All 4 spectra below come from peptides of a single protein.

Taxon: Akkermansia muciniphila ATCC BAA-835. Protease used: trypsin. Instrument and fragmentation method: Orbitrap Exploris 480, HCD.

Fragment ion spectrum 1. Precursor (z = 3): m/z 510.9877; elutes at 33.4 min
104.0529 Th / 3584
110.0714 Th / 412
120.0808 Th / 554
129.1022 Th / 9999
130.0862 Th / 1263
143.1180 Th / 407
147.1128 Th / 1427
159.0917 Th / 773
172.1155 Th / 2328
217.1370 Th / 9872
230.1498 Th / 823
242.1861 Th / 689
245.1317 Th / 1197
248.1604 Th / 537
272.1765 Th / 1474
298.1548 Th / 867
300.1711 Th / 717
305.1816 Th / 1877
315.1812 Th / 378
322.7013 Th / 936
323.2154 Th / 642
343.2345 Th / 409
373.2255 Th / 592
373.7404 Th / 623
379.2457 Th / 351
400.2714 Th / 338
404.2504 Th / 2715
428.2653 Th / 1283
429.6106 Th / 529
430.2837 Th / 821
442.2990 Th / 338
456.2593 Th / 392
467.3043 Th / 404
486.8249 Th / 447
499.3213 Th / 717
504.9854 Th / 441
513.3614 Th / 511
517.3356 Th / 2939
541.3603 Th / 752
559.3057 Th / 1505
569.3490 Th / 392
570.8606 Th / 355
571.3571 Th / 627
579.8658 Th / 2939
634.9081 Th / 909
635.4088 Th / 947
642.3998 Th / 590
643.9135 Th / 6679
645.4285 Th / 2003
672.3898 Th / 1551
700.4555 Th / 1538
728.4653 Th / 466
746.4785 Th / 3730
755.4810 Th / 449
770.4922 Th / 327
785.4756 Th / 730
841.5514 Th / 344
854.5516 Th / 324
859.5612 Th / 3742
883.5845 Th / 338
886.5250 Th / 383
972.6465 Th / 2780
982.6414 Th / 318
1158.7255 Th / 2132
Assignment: MIKWILTKIVGTK
Certainty: confident
Matched peaks: 104.05 (Imm-M) | 129.10 (y1-H2O) | 130.09 (y1-NH3) | 147.11 (y1) | 159.09 (Imm-W) | 217.14 (a2) | 230.15 (y2-H2O) | 242.19 (internal IK) | 245.13 (b2) | 248.16 (y2) | 272.18 (internal WI-CO) | 300.17 (internal WI) | 305.18 (y3) | 315.18 (internal KW) | 323.22 (y6++) | 343.23 (internal LTK) | 373.23 (b3) | 373.74 (y7++) | 404.25 (y4) | 428.27 (internal IKW) | 429.61 (y11+++) | 430.28 (y8++) | 442.30 (internal TKIV) | 467.30 (y12+++) | 486.82 (y9++) | 499.32 (y5-H2O) | 504.99 (precursor-H2O+++) | 517.34 (y5) | 559.31 (b4) | 570.86 (y10-H2O++) | 571.36 (y10-NH3++) | 579.87 (y10++) | 634.91 (y11-H2O++) | 635.41 (y11-H2O++ isotope) | 642.40 (b11++) | 643.91 (y11++) | 645.43 (y6) | 672.39 (b5) | 700.46 (y12++) | 728.47 (y7-H2O) | 746.48 (y7) | 785.48 (b6) | 841.55 (y8-H2O) | 859.56 (y8) | 886.53 (b7) | 972.65 (y9) | 1158.73 (y10)

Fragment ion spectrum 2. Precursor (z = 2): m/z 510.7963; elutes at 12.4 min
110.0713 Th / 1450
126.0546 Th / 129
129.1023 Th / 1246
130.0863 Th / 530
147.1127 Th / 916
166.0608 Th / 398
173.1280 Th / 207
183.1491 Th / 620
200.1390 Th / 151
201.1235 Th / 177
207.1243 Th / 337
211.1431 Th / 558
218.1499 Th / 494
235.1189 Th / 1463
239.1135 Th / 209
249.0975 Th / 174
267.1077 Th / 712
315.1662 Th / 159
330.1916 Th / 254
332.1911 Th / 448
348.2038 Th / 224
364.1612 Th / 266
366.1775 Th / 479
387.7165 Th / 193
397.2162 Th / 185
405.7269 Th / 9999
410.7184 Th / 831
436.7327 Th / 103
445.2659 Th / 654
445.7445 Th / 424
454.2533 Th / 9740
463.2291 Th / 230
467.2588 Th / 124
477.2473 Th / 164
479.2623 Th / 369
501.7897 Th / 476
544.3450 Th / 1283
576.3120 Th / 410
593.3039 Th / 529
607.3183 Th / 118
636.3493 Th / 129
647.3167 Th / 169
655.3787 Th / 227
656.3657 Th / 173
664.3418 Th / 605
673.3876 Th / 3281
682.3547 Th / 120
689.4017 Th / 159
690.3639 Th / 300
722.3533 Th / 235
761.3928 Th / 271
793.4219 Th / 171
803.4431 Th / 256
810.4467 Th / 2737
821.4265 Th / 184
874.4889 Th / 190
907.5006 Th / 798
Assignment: IPHEVLNAK
Certainty: confident
Matched peaks: 110.07 (Imm-H) | 129.10 (y1-H2O) | 130.09 (y1-NH3) | 147.11 (y1) | 183.15 (a2) | 200.14 (y2-H2O) | 201.12 (y2-NH3) | 207.12 (internal PH-CO) | 211.14 (b2) | 218.15 (y2) | 235.12 (internal PH) | 239.11 (internal HE-CO) | 249.10 (internal HE-H2O) | 267.11 (internal HE) | 315.17 (y3-NH3) | 330.19 (b3-H2O) | 332.19 (y3) | 348.20 (b3) | 364.16 (internal PHE) | 366.18 (internal HEV) | 397.22 (y7-NH3++) | 405.73 (y7++) | 445.74 (y8-NH3++) | 454.25 (y8++) | 463.23 (internal PHEV) | 477.25 (b4) | 479.26 (internal HEVL) | 501.79 (precursor-H2O++) | 544.35 (y5) | 576.31 (b5) | 655.38 (y6-H2O) | 656.37 (y6-NH3) | 673.39 (y6) | 689.40 (b6) | 793.42 (y7-NH3) | 803.44 (b7) | 810.45 (y7) | 874.49 (b8) | 907.50 (y8)

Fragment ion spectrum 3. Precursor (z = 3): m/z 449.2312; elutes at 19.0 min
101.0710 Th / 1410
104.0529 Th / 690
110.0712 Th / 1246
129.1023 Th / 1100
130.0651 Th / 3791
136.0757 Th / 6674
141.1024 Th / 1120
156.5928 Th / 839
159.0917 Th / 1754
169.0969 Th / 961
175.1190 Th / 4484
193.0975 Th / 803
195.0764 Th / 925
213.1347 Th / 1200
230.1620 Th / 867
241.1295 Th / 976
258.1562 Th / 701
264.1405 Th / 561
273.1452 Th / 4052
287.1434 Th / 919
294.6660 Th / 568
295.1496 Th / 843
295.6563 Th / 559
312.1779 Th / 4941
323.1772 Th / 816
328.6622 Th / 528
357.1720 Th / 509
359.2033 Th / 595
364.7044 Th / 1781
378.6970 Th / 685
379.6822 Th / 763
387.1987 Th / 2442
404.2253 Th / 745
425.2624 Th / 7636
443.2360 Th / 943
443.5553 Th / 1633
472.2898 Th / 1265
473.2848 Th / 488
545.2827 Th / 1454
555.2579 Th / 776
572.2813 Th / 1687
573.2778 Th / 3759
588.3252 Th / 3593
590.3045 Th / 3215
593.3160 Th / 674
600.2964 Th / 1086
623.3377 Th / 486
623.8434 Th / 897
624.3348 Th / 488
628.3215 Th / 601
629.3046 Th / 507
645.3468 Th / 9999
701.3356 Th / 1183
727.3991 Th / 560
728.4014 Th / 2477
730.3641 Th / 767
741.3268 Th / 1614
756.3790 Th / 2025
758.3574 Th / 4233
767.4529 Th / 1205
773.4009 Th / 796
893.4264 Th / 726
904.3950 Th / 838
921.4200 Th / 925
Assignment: TREWQGYLHR
Certainty: confident
Matched peaks: 101.07 (Imm-Q) | 110.07 (Imm-H) | 136.08 (Imm-Y) | 156.59 (y2++) | 159.09 (Imm-W) | 175.12 (y1) | 213.13 (y3++) | 230.16 (a2) | 241.13 (b2-NH3) | 258.16 (b2) | 287.14 (b4++) | 294.67 (y4++) | 295.15 (y2-NH3) | 312.18 (y2) | 323.18 (y5++) | 359.20 (a3) | 378.70 (y6-NH3++) | 379.68 (b6++) | 387.20 (b3) | 425.26 (y3) | 443.56 (precursor-NH3+++) | 545.28 (a4) | 573.28 (b4) | 588.33 (y4) | 628.32 (y5-NH3) | 645.35 (y5) | 701.34 (b5) | 730.36 (a6) | 741.33 (b6-NH3) | 756.38 (y6-NH3) | 758.36 (b6) | 773.40 (y6) | 893.43 (a7) | 904.40 (b7-NH3) | 921.42 (b7)

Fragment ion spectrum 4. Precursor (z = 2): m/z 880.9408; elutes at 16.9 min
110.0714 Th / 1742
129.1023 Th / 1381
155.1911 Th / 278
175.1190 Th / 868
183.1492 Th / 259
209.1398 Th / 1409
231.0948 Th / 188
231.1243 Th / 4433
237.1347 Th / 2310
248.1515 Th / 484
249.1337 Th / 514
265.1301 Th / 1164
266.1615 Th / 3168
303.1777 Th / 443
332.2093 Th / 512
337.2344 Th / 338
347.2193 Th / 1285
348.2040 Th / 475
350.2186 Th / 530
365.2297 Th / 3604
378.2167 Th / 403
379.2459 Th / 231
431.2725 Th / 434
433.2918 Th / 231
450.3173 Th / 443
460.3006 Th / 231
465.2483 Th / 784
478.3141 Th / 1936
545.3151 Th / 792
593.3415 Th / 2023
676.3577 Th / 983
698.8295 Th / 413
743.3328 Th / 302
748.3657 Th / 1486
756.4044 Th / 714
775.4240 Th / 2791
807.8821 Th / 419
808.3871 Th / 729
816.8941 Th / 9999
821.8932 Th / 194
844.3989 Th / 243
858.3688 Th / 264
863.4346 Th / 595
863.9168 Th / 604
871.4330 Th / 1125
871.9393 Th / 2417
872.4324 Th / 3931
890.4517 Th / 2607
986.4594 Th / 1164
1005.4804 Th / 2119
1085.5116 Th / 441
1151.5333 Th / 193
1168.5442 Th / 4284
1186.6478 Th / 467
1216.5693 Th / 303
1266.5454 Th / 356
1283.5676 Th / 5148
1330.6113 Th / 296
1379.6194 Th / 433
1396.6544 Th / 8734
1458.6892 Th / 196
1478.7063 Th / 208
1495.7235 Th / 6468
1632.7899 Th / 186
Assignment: KHVLDYDDVMNKQR
Certainty: confident
Matched peaks: 110.07 (Imm-H) | 175.12 (y1) | 209.14 (internal HV-CO) | 237.13 (internal HV) | 248.15 (b2-H2O) | 249.13 (b2-NH3) | 266.16 (b2) | 303.18 (y2) | 337.23 (a3) | 347.22 (b3-H2O) | 348.20 (b3-NH3) | 350.22 (internal HVL) | 365.23 (b3) | 431.27 (y3) | 450.32 (a4) | 460.30 (b4-H2O) | 465.25 (internal HVLD) | 478.31 (b4) | 545.32 (y4) | 593.34 (b5) | 676.36 (y5) | 698.83 (y11++) | 748.37 (y12++) | 756.40 (b6) | 775.42 (y6) | 807.88 (y13-H2O++) | 808.39 (y13-NH3++) | 816.89 (y13++) | 871.43 (b7) | 871.94 (precursor-H2O++) | 872.43 (precursor-NH3++) | 890.45 (y7) | 986.46 (b8) | 1005.48 (y8) | 1168.54 (y9) | 1216.57 (b10) | 1266.55 (y10-NH3) | 1283.57 (y10) | 1330.61 (b11) | 1379.62 (y11-NH3) | 1396.65 (y11) | 1478.71 (y12-NH3) | 1495.72 (y12) | 1632.79 (y13)

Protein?
Protein translocase subunit SecA (secA, B2UPV6).

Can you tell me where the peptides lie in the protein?
MIKWILTKIVGTK (1-13), TREWQGYLHR (47-56), IPHEVLNAK (647-655), KHVLDYDDVMNKQR (788-801).

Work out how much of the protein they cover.
They cover 46 of 1117 residues (4%).